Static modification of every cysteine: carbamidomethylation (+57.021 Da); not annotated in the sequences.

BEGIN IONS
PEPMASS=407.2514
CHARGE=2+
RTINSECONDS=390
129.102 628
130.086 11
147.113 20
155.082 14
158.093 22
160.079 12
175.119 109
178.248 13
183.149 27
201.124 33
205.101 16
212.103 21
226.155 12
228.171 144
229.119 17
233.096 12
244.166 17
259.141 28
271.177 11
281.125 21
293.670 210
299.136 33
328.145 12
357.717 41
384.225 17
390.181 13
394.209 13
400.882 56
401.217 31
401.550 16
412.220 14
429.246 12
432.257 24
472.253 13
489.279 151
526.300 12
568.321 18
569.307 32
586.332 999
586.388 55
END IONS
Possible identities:
  VKPGGSLR: 0.99
Modified residues: none
Chemical formula: C35H64N12O10
Theoretical neutral mass: 812.4868 Da
Neutral mass: 812.488 Da
Specificity: one end was not made by the enzyme
Marked peaks: 175.12 -> y1 +R | 432.26 -> y4 +GSL | 489.28 -> y5 +G | 586.33 -> y6 +P | 293.67 -> y6^2 | 357.72 -> y7^2 +K | 228.17 -> b2 +VK | 526.30 -> b6 | 158.09 -> y1-NH3 | 271.18 -> y2-NH3 | 472.25 -> y5-NH3 | 568.32 -> y6-H2O | 569.31 -> y6-NH3 | 155.08 -> int. PG | 201.12 -> int. SL | 212.10 -> int. PGG | 226.16 -> int. KP | 299.14 -> int. PGGS | 412.22 -> int. PGGSL

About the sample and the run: The sample was prepared from Homo sapiens. The sample: material: blood plasma IgG; clinical group: healthy control. Peptides were generated by digestion with trypsin. Fragmentation was carried out by HCD, with Orbitrap Fusion Lumos as the instrument.